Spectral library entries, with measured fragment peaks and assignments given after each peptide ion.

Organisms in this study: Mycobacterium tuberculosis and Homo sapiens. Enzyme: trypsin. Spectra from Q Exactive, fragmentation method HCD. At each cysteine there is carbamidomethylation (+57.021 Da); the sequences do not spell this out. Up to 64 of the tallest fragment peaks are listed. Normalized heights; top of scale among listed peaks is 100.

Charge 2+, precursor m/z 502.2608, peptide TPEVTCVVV
• 101.071/26
• 102.055/22 <imm E>
• 112.087/16
• 116.017/39
• 116.071/21
• 118.087/21 <y1>
• 120.081/66
• 125.608/43
• 127.087/20
• 129.102/96
• 130.050/94
• 130.086/43
• 133.043/98 <imm C(cam)>
• 136.076/74
• 140.071/13
• 143.117/14
• 147.076/91
• 147.113/53
• 157.096/19
• 159.092/14
• 169.133/13
• 171.112/17 <a2>
• 171.149/15
• 173.129/16
• 175.119/65
• 177.102/13
• 183.113/18
• 185.092/15
• 185.129/14
• 185.163/14
• 187.108/13
• 199.107/59 <b2>
• 201.123/23
• 213.124/22
• 217.155/23 <y2>
• 218.113/53
• 227.103/26
• 255.143/13
• 260.194/13
• 270.144/13
• 274.121/13
• 290.141/14
• 310.143/14 <b3-H2O>
• 311.132/14
• 326.170/57 <internal PEV>
• 328.151/26 <b3>
• 343.140/18
• 347.653/17
• 405.191/18
• 409.207/47 <b4-H2O>
• 427.219/100 <b4>
• 458.251/93
• 473.251/13
• 510.254/23 <b5-H2O>
• 528.269/55 <b5>
• 545.294/21
• 561.269/17
• 579.277/26
• 597.283/25
• 644.557/14
• 670.285/48 <b6-H2O>
• 688.294/66 <b6>
• 705.385/22
• 788.361/15
Match probability: 0.99